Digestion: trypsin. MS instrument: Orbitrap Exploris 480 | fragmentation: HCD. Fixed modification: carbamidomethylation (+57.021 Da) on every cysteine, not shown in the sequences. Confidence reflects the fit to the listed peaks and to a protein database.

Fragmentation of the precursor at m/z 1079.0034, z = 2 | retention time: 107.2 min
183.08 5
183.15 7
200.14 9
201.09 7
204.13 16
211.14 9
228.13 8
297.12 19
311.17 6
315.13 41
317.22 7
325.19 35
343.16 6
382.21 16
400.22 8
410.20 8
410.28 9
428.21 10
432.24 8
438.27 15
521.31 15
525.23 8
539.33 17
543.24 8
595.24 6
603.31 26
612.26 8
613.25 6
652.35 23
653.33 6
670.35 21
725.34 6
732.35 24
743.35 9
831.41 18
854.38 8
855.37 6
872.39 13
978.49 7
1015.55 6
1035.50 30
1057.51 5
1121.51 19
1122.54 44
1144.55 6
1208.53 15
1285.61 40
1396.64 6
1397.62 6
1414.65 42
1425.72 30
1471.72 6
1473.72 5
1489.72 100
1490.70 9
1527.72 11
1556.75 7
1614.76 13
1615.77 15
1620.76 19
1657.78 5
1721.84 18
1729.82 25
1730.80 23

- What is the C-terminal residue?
  K, that is, lysine.

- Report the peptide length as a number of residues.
  It has 20 residues.

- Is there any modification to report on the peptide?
  No modification to report.

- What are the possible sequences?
  EANIDSLEYSGFVEGNDLGK
Confidence: 99%

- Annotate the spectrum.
  204.13 = y2 | 317.22 = y3 | 432.24 = y4 | 603.31 = y6 | 732.35 = y7 | 831.41 = y8 | 978.49 = y9 | 1035.50 = y10 | 1122.54 = y11 | 1285.61 = y12 | 1414.65 = y13 | 1527.72 = y14 | 1614.76 = y15 | 201.09 = b2 | 315.13 = b3 | 428.21 = b4 | 543.24 = b5 | 743.35 = b7 | 872.39 = b8 | 1396.64 = y13-H2O | 1397.62 = y13-NH3 | 183.08 = b2-H2O | 297.12 = b3-H2O | 410.20 = b4-H2O | 525.23 = b5-H2O | 612.26 = b6-H2O | 613.25 = b6-NH3 | 725.34 = b7-H2O | 854.38 = b8-H2O | 855.37 = b8-NH3 | 400.22 = a4 | 200.14 = int NI-CO | 228.13 = int NI | 343.16 = int NID | 1615.77 = y15 iso1

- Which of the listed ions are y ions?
  y2, y3, y4, y6, y7, y8, y9, y10, y11, y12, y13, y14 and y15.

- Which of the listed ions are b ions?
  b2, b3, b4, b5, b7 and b8.

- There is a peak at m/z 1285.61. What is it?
  m/z 1285.61: y12, the last 12 residues (YSGFVEGNDLGK), charge 1+.